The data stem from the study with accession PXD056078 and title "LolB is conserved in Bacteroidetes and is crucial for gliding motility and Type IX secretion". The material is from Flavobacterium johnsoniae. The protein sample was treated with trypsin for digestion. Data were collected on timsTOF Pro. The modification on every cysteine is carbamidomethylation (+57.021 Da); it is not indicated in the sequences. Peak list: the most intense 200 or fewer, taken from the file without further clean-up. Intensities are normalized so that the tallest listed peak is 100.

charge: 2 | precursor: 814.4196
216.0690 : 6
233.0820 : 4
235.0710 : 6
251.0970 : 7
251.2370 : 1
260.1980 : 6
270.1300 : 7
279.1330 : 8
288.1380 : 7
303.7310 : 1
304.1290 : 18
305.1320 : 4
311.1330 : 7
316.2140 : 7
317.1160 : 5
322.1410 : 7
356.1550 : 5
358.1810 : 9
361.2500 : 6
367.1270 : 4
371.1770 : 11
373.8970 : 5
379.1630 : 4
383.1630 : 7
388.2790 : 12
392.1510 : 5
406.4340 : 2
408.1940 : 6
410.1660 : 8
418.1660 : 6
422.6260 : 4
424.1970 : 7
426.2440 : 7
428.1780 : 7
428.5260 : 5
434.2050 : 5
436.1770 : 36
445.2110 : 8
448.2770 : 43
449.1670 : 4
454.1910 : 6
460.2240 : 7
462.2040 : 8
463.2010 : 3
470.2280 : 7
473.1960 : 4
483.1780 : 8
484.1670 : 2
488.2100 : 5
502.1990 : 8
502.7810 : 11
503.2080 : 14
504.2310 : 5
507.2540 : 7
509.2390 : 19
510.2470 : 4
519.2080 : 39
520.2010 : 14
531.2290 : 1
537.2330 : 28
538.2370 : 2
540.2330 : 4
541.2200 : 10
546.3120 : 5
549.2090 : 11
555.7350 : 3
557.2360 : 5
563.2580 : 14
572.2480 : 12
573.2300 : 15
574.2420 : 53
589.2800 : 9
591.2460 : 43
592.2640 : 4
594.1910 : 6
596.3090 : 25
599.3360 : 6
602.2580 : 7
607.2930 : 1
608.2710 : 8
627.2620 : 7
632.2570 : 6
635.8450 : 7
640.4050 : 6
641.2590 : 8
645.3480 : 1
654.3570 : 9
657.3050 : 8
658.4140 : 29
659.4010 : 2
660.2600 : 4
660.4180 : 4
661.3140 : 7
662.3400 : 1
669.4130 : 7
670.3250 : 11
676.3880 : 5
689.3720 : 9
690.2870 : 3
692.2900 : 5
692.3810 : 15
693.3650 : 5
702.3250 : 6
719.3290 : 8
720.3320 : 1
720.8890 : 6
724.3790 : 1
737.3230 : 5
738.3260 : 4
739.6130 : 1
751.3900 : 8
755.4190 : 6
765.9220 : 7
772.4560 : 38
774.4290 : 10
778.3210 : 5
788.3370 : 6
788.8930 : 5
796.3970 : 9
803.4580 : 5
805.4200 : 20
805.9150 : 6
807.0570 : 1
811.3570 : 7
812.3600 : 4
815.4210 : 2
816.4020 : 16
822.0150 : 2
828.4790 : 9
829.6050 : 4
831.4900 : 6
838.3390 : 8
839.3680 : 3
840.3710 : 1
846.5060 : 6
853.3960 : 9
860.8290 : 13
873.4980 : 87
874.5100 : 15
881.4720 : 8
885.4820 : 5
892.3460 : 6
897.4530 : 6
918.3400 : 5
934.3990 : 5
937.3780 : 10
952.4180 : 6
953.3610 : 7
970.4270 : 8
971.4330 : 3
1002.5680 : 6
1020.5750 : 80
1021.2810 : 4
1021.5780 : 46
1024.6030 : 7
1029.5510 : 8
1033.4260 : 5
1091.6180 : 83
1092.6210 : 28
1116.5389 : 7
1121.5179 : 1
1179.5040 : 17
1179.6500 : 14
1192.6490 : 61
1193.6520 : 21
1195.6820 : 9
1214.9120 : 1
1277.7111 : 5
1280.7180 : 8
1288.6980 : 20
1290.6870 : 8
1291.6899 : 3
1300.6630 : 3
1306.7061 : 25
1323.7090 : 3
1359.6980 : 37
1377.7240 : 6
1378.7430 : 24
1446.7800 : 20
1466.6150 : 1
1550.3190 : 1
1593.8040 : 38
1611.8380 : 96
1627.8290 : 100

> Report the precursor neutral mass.
M = (m/z − 1.00728) × 2 = 1626.825 Da.

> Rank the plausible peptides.
YSANTAFTNPISTLK - very strong, 99%

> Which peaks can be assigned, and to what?
1627.8290 prec | 873.4980 y8 | 1091.6180 y10 | 1020.5750 y9 | 1192.6490 y11 | 1021.5780 y9 isotope | 591.2460 b6-NH3 | 448.2770 y4 | 772.4560 y7 | 436.1770 b4 | 658.4140 y6 | 1092.6210 y10 isotope | 537.2330 b5 | 1306.7061 y12 | 1193.6520 y11 isotope | 805.4200 prec-H2O++ | 1288.6980 y12-H2O | 1446.7800 y14-H2O | 509.2390 a5 | 304.1290 b3-H2O | 520.2010 b5-NH3 | 689.3720 y13++ | 970.4270 b9 | 608.2710 b6 | 322.1410 b3 | 260.1980 y2 | 1377.7240 y13 | 805.9150 prec-H2O++ isotope | 755.4190 y7-NH3 | 952.4180 b9-H2O | 361.2500 y3 | 1002.5680 y9-H2O | 418.1660 b4-H2O | 640.4050 y6-H2O | 737.3230 b7-H2O | 434.2050 internal-NTAF | 546.3120 y10++ | 305.1320 b3-H2O isotope | 738.3260 b7-H2O isotope | 510.2470 a5 isotope | 839.3680 b8-NH3 | 971.4330 b9 isotope | 538.2370 b5 isotope | 840.3710 b8-NH3 isotope | 645.3480 y12-NH3++ | 724.3790 y14-NH3++

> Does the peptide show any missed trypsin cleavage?
Zero.

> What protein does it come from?
TonB-linked outer membrane protein, SusC/RagA family (SAMN05444388_102376, A0A1M5J463), residues 238 to 252; number of other genes with the same peptide: 1.